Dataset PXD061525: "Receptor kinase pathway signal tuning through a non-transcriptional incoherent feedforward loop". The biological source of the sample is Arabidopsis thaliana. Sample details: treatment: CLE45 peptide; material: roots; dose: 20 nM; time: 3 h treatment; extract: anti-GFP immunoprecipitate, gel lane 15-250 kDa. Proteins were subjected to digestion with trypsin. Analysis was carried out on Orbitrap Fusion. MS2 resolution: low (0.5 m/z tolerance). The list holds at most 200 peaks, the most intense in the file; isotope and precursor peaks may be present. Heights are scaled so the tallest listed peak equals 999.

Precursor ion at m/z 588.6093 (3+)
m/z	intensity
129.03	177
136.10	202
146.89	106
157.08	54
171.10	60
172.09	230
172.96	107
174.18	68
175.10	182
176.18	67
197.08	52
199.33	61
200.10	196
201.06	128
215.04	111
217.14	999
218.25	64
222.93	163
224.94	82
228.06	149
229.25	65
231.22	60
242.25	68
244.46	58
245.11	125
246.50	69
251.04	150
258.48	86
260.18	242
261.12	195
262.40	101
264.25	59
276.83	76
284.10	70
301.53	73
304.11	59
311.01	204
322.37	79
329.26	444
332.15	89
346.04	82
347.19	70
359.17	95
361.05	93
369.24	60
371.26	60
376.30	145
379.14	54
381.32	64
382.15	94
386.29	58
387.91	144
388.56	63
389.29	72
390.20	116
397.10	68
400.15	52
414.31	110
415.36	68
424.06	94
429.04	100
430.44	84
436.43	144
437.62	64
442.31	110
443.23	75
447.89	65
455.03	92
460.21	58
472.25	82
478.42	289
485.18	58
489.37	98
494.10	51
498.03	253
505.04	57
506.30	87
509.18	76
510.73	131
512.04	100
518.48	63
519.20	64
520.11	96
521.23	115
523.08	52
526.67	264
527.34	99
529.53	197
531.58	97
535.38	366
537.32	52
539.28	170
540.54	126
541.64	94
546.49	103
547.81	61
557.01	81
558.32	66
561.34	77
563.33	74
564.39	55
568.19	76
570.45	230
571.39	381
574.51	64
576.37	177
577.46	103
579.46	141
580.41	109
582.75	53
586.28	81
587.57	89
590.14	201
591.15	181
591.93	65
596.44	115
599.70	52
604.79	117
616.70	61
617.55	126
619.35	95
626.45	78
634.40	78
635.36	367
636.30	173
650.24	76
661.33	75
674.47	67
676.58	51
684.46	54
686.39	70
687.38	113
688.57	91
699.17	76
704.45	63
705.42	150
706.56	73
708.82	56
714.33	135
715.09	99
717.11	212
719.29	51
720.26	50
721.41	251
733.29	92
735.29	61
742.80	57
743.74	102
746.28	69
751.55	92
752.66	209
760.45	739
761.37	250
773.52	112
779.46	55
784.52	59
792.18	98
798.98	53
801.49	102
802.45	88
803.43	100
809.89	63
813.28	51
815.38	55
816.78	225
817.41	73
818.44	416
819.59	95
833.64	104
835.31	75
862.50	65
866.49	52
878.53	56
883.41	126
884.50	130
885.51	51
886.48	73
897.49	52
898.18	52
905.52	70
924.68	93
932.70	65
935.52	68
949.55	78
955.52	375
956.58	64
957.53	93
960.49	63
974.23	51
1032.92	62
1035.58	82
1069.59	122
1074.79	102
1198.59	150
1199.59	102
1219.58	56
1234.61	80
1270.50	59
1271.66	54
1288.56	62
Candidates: {"MLSYAENHNQSISGGR": 0.99}
Elemental formula: C72H114N24O26S | Error: +0.2 ppm | Intensity explained: 24%
Labelled peaks: {"136.10": "Y immonium", "175.10": "y1", "217.14": "a2", "245.11": "b2", "332.15": "b3", "376.30": "y4", "478.42": "y9++ or y13+++", "489.37": "y5", "535.38": "y10++", "576.37": "y6", "635.36": "y12++", "704.45": "y7", "717.11": "y13++", "760.45": "y14++", "818.44": "y8", "819.59": "y8 isotope", "955.52": "y9", "956.58": "y9 isotope", "1069.59": "y10", "1198.59": "y11", "1199.59": "y11 isotope"}